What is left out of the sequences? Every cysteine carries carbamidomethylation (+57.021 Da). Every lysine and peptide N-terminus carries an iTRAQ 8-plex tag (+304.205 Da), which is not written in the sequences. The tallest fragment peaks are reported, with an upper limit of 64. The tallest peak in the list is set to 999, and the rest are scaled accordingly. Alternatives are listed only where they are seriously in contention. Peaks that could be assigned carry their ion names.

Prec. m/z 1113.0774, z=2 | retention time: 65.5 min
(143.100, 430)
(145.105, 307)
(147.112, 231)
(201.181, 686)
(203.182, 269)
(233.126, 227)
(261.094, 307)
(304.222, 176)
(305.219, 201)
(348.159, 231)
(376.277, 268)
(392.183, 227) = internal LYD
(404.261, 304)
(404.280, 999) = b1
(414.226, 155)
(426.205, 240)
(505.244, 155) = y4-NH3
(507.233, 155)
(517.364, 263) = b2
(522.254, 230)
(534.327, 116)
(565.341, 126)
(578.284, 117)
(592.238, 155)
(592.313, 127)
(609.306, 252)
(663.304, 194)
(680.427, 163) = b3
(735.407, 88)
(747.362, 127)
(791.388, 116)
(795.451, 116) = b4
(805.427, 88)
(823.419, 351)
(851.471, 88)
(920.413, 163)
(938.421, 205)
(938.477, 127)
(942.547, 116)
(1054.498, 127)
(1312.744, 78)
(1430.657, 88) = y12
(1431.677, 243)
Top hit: VLYDFVMDDTISPYSR - 90%
Modifications: only the fixed ones | Molecular formula: C94[13C]7H153N22[15N]O31S | Monoisotopic mass: 2224.1029 Da | Precursor error: +16.8 ppm | Species: Rattus norvegicus

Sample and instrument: Source organism: Rattus norvegicus. Sample conditions: strain: Sprague-Dawley; material: whole brain tissue; time: 24 h after surgery; mixed groups: cecal ligation and puncture sepsis and sham surgery. The peptides result from digestion with trypsin. Acquisition was done on TripleTOF 5600.